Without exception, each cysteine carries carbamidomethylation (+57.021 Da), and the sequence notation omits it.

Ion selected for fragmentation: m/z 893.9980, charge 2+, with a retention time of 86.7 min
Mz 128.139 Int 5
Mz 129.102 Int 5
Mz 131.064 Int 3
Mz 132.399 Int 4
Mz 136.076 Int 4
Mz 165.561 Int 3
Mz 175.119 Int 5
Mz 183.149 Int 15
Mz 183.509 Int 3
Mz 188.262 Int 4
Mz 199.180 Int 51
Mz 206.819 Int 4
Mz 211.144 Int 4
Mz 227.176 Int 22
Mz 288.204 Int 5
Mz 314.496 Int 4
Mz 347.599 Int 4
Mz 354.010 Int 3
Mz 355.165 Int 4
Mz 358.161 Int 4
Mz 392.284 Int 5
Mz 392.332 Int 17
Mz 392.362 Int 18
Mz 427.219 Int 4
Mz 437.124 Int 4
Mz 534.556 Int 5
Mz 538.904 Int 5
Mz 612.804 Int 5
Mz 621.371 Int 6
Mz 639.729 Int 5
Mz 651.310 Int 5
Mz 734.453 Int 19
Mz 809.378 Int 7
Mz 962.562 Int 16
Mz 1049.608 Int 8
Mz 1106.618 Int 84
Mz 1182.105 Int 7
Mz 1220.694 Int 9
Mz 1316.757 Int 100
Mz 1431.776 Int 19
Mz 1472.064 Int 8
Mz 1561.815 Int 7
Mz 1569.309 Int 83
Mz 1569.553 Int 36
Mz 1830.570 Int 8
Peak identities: 175.119 (y_1); 183.149 (PL-CO internal); 199.180 (a_2); 211.144 (PL internal); 227.176 (b_2); 288.204 (y_2); 358.161 (IED internal); 621.371 (y_5); 734.453 (y_6); 962.562 (y_8); 1049.608 (y_9); 1106.618 (y_10); 1316.757 (y_12); 1431.776 (y_13)
Match: LIEDPLGSLDLFSVIR - near certain
Formula: C82H135N19O25
Error: -3.5 ppm
Matched intensity: 55%
Backbone bonds with an ion: 10 of 15
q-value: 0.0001
Source protein: ATP-diphosphohydrolase 1 (ATPDase1, Q7YTA4)
Organism: Schistosoma mansoni
Observed mass: 1785.981 Da
Order not fixed by the main ion series: P5-L6, L9-D10, F12-V14

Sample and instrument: The sample comes from Schistosoma mansoni. Recorded for this sample: material: esophageal fragment; time: adult, 45 days after mouse infection. Protein digestion was performed with trypsin.